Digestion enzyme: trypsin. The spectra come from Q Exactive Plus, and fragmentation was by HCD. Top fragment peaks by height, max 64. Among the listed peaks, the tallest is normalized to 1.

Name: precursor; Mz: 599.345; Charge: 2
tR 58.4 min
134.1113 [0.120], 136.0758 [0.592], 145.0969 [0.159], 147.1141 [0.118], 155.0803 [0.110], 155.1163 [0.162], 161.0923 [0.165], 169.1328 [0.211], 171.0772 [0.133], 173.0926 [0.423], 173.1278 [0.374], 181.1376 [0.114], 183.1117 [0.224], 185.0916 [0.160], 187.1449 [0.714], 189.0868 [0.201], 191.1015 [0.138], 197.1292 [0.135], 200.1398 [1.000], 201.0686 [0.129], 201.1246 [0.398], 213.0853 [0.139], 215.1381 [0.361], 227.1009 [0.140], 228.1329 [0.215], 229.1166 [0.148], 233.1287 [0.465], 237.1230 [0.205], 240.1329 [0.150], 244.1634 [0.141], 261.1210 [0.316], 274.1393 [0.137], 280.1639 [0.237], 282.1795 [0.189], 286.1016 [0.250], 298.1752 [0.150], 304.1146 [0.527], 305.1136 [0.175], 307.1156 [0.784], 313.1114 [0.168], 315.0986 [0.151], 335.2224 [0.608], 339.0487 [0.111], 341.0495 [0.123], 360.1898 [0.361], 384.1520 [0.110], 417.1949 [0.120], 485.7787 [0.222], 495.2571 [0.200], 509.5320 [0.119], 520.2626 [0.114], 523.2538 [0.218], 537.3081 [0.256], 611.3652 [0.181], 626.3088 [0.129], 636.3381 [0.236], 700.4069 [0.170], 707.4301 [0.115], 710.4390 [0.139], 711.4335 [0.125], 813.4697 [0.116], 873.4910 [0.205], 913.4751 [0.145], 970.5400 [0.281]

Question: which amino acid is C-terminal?
Lysine (K)

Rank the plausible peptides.
NLPYVYIPSK[Label:2H(4)] [very strong]

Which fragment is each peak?
- a2, 200.1398
- y3, 335.2224
- imm(Y), 136.0758
- int. PYV, 360.1898
- y8, 970.5400
- int. IPS-H2O, 280.1639
- int. PYVYI, 636.3381
- y8++, 485.7787
- int. PYVY, 523.2538
- b2, 228.1329
- y7, 873.4910
- y5, 611.3652
- int. IPS, 298.1752
- y6, 710.4390
- y1-NH3, 134.1113

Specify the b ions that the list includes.
b2.

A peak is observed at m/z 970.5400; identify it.
m/z 970.5400 represents y8, namely the last 8 residues (PYVYIPSK), charge 1+.

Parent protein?
H/ACA ribonucleoprotein complex subunit 2 (NHP2, Q9NX24), residues 102 to 111.